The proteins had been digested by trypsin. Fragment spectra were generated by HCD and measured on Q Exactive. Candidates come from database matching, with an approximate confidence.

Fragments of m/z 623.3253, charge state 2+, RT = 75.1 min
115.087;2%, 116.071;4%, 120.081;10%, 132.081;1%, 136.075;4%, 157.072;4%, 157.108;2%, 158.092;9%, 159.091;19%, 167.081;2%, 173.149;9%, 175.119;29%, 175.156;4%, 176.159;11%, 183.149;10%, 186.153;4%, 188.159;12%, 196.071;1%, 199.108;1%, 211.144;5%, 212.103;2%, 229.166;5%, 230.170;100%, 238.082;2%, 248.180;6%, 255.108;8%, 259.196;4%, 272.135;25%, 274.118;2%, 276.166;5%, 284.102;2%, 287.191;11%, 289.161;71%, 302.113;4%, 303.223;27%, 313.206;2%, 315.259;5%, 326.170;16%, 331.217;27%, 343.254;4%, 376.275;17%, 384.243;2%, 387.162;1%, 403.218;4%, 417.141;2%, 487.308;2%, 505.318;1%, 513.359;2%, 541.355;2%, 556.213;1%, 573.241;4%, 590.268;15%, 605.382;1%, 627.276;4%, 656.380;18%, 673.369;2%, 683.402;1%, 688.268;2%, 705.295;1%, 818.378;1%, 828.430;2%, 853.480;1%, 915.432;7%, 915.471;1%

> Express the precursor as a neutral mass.
Evaluating 2 × (m/z − 1.00728) gives 1244.636 Da.

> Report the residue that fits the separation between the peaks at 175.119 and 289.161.
The gap amounts to 114.042; the matching residue is asparagine (N) at residue mass 114.043.

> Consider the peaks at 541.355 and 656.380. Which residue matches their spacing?
Taking the difference yields 115.025, in agreement with aspartate (D), residue mass 115.027.

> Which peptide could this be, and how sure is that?
[TMT6plex]-TPLDWDNR (very strong)

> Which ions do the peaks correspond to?
230.170,intact tag
289.161,y(2)
175.119,y(1)
303.223,a(1)
331.217,b(1)
272.135,y(2)-NH3
159.091,immonium W
656.380,b(4)
326.170,PLD internal
590.268,y(4)
183.149,PL-CO internal
158.092,y(1)-NH3
915.432,y(7)
211.144,PL internal
302.113,DW internal
573.241,y(4)-NH3
627.276,PLDWD internal
541.355,b(3)
688.268,y(5)-NH3
274.118,DW-CO internal
513.359,a(3)
417.141,DWD internal
157.108,y(1)-H2O
705.295,y(5)
387.162,y(3)-NH3
818.378,y(6)

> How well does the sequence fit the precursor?
Theoretical m/z = 623.3249, thus error = +0.6 ppm.